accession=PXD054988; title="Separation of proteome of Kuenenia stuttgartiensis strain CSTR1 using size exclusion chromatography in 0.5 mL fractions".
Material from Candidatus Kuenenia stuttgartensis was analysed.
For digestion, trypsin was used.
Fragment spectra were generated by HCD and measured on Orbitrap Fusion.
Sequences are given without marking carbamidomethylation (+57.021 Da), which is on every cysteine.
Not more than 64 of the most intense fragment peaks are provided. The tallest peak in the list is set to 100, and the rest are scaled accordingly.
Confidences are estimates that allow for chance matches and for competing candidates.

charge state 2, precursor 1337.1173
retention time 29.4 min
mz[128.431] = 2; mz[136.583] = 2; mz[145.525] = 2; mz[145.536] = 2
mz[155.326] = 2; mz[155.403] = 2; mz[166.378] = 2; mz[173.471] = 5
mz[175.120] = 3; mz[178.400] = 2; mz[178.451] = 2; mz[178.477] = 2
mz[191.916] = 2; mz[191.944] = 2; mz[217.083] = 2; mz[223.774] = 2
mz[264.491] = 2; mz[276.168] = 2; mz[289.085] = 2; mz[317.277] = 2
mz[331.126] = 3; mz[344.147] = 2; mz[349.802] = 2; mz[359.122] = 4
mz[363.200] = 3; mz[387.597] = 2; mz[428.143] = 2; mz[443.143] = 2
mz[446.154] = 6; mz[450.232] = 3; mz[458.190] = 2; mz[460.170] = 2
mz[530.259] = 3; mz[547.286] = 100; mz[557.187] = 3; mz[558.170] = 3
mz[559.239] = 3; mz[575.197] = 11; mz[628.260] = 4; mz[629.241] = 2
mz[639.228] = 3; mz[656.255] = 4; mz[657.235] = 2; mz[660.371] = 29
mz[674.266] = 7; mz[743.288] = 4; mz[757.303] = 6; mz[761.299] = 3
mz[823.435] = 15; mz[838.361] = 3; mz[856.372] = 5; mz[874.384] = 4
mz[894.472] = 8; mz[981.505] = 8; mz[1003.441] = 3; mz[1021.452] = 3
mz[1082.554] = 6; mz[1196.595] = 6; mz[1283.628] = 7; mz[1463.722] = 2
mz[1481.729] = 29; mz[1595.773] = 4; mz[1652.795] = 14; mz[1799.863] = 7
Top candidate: DTNDEVSLFGNPTSNTSAYLPSSTR (almost certain)
PTMs: none; Monoisotopic mass: 2672.2202 Da; Error: -0.1 ppm; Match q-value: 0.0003; Protein's organism: Kuenenia stuttgartiensis; Residues whose order the peaks leave open: D1-T2, P12-T13
Interpreted peaks:
y1+	175.120
y2+	276.168
y3+	363.200
y4+	450.232
y5+	547.286
y6+	660.371
y7+	823.435
y8+	894.472
y9+	981.505
y10+	1082.554
y11+	1196.595
y12+	1283.628
y14+	1481.729
y15+	1595.773
y16+	1652.795
y17+	1799.863
b2+	217.083
b3+	331.126
b4+	446.154
b5+	575.197
b6+	674.266
b7+	761.299
b8+	874.384
b9+	1021.452
y5-NH3+	530.259
y14-H2O+	1463.722
b4-H2O+	428.143
b5-H2O+	557.187
b5-NH3+	558.170
b6-H2O+	656.255
b6-NH3+	657.235
b7-H2O+	743.288
b8-H2O+	856.372
b9-H2O+	1003.441
int DEV	344.147
int NDE	359.122
int NDEV	458.190
int TNDE	460.170